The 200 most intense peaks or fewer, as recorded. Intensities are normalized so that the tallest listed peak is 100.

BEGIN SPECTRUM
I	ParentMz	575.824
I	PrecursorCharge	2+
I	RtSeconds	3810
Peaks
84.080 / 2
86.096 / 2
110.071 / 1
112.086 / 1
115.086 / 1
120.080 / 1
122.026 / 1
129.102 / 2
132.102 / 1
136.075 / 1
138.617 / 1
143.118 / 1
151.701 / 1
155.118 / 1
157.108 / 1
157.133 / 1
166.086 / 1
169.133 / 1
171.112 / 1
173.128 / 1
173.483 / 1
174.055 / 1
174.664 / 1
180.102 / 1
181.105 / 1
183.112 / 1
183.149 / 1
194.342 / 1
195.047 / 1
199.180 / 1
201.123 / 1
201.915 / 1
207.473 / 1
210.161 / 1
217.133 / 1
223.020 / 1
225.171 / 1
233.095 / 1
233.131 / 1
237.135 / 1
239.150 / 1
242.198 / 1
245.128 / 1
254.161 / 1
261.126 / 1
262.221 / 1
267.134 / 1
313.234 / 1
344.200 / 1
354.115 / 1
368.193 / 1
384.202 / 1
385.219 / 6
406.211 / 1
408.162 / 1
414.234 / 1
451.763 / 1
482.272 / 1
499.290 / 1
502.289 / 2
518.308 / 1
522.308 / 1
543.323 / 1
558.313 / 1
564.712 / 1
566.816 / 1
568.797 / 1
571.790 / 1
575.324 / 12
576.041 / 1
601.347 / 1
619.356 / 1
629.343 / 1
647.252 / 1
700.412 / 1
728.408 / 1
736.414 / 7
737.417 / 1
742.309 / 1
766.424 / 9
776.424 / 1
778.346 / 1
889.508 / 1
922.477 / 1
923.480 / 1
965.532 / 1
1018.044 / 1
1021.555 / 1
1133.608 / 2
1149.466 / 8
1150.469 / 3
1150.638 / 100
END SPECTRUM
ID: RIDPFVRTF [very likely]
Explained intensity: 66%; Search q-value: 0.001; Protein: Dolichyl-diphosphooligosaccharide--protein glycosyltransferase 48 kDa subunit (DDOST, P39656); Position in protein: 359-367; Protein's organism: Homo sapiens
Interpreted peaks: 166.09 [y1]; 267.13 [y2]; 522.31 [y4]; 766.42 [y6]; 385.22 [b3]; 482.27 [b4]; 629.34 [b5]; 728.41 [b6]; 406.21 [y3-NH3]; 368.19 [b3-NH3]; 242.20 [a2]; 601.35 [a5]; 700.41 [a6]; 566.82 [precursor-H2O^2+]; 1150.64 [precursor]; 86.10 [immonium L/I]; 112.09 [immonium R-NH3]; 120.08 [immonium F]

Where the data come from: Species sampled: Homo sapiens. Sample details: run type: fraction series; strain: SK-N-MC expressing HLA-A*02:01; material: cells; health: Ewing sarcoma; treatment: untreated; extract: HLA class I peptides (bb7.2 immunoprecipitation); fraction: 5. Protease: none. Spectra from Orbitrap Fusion.